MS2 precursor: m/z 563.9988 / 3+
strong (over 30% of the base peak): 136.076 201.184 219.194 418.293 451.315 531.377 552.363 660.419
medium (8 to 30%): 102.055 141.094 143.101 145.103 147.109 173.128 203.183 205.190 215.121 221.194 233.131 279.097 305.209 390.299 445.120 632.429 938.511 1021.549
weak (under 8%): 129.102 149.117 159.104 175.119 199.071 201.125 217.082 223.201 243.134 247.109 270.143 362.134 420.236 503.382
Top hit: [iTRAQ8plex]-LLEYDTVTK[iTRAQ8plex], confident
Chemical formula: C63[13C]14H128N16[15N]2O23
Mass error: -3.8 ppm
Bonds covered: 6 of 8
Residues whose order the peaks leave open: Y4-D5, T6-V7
Explained peaks: 418.293 b1+, 136.076 imm(Y), 660.419 b3+, 552.363 y2+, 451.315 y1+, 531.377 b2+, 305.209 whole tag, 938.511 b5+, 390.299 a1+, 173.128 TV-CO internal, 1021.549 b6-H2O+, 102.055 imm(E), 279.097 YD internal, 632.429 a3+, 503.382 a2+, 199.071 DT-H2O internal, 217.082 DT internal, 243.134 LE internal, 201.125 TV internal

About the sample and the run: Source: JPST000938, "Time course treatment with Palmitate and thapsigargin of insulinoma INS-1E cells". Derived from Rattus rattus. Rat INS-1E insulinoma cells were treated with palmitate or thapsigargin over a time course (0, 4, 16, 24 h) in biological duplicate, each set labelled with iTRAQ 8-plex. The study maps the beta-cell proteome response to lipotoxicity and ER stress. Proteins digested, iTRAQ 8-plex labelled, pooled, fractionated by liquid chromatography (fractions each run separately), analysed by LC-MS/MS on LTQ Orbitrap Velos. Proteins were subjected to digestion with trypsin. Run on LTQ Orbitrap Velos, fragmented with HCD.